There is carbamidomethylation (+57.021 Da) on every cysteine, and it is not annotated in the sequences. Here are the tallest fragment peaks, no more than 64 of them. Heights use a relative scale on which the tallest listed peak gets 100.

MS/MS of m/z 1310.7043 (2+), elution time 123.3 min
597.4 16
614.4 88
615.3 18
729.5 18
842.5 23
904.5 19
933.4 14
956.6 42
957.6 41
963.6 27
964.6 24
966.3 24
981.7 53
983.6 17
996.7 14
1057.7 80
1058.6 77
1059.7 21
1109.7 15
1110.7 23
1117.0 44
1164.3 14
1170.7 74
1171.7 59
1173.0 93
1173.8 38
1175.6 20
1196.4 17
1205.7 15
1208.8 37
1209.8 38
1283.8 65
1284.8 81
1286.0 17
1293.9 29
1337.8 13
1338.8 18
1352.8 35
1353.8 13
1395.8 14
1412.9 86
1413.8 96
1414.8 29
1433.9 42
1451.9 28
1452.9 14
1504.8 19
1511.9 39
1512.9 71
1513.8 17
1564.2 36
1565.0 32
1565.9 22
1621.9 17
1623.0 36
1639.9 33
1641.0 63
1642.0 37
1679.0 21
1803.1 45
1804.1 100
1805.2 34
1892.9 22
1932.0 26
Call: YILGQDKYQVELLTNLDQLPTR
Estimated confidence: high, 99%
Calculated mass: 2619.3908 Da; Explained intensity: 41%; Bond coverage: 13 of 21; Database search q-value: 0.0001; From protein: Uncharacterized protein (NWMN_0347, A0A0H3K6W6); Organism: Staphylococcus aureus; Residues whose order the peaks leave open: Y1-I2, L3-D6, Q18-R22
Explained peaks: {"y5-NH3": 597.4, "y5": 614.4, "y5 13C": 615.3, "y6": 729.5, "y7": 842.5, "y8": 956.6, "b8-H2O": 963.6, "y16²⁺": 966.3, "b8": 981.7, "y9": 1057.7, "b9": 1109.7, "y10": 1170.7, "y10 13C": 1171.7, "y20²⁺": 1173.0, "b10": 1208.8, "y11": 1283.8, "b11": 1337.8, "y12-NH3": 1395.8, "y12": 1412.9, "y13": 1511.9, "y14": 1639.9, "y15": 1803.1}

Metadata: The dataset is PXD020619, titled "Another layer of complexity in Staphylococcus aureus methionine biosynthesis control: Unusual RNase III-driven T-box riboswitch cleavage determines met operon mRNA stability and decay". This one is from Staphylococcus aureus subsp. aureus str. Newman. Protein digestion was performed with trypsin. Dissociation method: CID. Low-resolution MS/MS; allow 0.5 m/z on fragment masses.